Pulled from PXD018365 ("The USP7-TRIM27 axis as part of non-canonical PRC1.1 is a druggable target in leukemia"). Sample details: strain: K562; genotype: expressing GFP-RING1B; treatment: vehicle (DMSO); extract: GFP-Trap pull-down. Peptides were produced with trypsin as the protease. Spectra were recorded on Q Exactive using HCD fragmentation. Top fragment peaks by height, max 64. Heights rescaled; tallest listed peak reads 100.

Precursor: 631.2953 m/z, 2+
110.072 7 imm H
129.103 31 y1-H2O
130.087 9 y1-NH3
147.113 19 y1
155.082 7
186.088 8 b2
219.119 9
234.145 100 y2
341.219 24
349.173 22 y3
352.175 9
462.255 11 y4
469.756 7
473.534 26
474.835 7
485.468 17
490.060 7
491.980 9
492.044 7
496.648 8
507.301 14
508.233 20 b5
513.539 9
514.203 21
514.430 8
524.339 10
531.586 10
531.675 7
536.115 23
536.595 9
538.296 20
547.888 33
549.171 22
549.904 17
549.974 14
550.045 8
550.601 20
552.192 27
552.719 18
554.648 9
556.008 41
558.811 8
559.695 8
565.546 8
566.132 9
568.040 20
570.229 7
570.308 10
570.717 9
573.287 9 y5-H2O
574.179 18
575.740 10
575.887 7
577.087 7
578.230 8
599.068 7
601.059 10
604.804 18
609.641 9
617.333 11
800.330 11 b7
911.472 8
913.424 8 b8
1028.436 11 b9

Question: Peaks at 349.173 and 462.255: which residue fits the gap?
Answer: Peak-to-peak difference 113.082; matches leucine or isoleucine (L/I), residue mass 113.084.

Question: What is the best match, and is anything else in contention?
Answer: GQGHQYELN[Deamidated]SK
Conf.: 99%
Next best: none found

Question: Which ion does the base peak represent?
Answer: The ion at m/z 234.145 is y2, corresponding to the last 2 residues (SK), charge 1+.

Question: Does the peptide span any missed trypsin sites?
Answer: Missed sites: 0.